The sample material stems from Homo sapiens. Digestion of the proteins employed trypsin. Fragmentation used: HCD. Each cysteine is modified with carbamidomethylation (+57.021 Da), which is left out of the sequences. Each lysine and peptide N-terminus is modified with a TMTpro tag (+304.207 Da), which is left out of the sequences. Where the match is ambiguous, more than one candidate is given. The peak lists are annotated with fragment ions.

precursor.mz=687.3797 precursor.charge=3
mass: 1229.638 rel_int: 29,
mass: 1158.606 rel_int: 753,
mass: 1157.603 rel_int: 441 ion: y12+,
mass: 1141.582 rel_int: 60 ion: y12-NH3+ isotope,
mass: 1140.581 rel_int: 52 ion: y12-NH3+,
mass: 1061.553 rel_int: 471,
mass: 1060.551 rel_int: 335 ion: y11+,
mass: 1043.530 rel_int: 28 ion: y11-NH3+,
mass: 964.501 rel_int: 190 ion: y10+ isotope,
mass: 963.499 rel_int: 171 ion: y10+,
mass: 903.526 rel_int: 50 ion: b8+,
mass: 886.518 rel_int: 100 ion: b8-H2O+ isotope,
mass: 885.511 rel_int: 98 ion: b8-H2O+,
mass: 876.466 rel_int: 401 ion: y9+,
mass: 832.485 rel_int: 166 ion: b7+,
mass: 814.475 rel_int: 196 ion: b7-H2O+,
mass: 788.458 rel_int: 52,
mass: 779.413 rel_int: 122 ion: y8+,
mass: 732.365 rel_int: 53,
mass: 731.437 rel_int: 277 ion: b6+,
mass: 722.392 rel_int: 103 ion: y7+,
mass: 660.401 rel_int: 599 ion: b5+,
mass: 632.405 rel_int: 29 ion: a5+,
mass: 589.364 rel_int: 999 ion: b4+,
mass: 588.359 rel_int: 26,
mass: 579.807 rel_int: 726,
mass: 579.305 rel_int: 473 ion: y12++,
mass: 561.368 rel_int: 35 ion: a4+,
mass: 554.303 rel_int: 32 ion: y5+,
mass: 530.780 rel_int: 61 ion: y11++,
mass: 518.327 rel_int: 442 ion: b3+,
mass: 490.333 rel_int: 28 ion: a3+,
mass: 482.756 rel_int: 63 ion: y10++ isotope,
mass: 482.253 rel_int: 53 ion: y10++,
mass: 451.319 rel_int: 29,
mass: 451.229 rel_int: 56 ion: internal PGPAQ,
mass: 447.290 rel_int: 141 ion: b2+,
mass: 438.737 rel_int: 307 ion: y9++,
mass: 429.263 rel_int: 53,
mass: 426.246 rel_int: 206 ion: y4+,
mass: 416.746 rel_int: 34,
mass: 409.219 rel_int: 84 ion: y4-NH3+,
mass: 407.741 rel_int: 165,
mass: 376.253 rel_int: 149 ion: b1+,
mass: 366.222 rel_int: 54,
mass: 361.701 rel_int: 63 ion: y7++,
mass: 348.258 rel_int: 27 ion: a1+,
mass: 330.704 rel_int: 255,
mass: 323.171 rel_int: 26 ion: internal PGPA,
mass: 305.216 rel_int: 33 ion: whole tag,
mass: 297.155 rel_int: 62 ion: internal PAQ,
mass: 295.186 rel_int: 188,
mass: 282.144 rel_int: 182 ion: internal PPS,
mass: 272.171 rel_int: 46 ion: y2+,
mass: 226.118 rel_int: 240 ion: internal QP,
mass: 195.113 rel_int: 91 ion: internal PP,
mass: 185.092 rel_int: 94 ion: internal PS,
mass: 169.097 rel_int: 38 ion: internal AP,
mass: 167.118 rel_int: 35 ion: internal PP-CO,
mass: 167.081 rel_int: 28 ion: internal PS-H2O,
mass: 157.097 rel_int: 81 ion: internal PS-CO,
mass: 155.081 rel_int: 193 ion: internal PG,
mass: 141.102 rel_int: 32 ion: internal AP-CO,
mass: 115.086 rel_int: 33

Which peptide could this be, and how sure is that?
- AAAAAATAPPSPGPAQPGPR [99%]

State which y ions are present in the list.
y2, y4, y5, y7, y8, y9, y10, y11 and y12.

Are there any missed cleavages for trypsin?
There are none.

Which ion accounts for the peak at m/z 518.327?
The peak at m/z 518.327 is assigned to b3+, which represents the first 3 residues (AAA), charge 1+.